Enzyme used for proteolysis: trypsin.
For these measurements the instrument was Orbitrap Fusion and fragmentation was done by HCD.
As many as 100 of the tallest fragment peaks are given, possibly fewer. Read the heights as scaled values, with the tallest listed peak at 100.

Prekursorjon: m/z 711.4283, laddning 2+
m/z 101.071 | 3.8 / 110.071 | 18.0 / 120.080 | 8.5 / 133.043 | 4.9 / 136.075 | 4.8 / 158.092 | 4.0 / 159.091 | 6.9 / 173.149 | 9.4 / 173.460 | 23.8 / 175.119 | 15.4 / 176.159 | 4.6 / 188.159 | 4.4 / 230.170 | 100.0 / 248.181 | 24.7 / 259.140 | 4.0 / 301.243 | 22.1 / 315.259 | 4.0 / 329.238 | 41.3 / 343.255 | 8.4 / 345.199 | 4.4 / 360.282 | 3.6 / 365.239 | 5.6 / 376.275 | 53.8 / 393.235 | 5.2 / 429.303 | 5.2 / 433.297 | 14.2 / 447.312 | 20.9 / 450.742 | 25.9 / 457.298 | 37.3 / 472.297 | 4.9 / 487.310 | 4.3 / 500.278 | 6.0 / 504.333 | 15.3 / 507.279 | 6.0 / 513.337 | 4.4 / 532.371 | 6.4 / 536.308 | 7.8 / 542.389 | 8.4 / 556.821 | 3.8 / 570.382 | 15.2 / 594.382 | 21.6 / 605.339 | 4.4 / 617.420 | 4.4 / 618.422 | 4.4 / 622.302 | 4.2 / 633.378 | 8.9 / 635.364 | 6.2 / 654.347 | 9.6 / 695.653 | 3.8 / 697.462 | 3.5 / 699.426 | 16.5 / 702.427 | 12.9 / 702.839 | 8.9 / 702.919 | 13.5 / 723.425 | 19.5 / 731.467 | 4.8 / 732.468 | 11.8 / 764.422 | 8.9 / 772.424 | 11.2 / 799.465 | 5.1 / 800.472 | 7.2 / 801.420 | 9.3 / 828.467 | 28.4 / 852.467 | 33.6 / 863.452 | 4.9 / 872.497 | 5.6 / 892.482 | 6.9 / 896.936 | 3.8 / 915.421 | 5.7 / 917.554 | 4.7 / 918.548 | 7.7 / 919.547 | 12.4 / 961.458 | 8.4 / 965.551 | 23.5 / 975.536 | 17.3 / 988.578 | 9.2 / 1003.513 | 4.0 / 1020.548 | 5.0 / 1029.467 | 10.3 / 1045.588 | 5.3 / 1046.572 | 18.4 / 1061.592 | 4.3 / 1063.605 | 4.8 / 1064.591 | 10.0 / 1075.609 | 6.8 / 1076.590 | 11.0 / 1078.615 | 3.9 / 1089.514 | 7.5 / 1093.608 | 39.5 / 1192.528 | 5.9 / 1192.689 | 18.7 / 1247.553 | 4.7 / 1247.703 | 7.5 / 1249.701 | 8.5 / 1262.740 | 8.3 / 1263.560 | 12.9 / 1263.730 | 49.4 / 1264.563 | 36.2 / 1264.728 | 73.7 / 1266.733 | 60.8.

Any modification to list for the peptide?
Yes, it is modified: a TMT 6/10/11-plex tag on the N-terminus and a TMT 6/10/11-plex tag on K8.

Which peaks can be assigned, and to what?
376.28 (y1 +K[TMT6plex]), 447.31 (y2 +A), 594.38 (y3 +F), 723.43 (y4 +E), 852.47 (y5 +E), 965.55 (y6 +I), 1093.61 (y7 +Q), 329.24 (b1 +[TMT6plex]-V), 457.30 (b2 +Q), 570.38 (b3 +I), 699.43 (b4 +E), 828.47 (b5 +E), 975.54 (b6 +F), 1046.57 (b7 +A), 1075.61 (y7-H2O), 1076.59 (y7-NH3), 301.24 (a1), 429.30 (a2), 542.39 (a3), 800.47 (a5), 101.07 (immonium Q), 120.08 (immonium F), 230.17 (whole tag)

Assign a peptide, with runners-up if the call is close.
[TMT6plex]-VQIEEFAK[TMT6plex] (confidence 99%)

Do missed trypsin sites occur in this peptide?
No site was missed.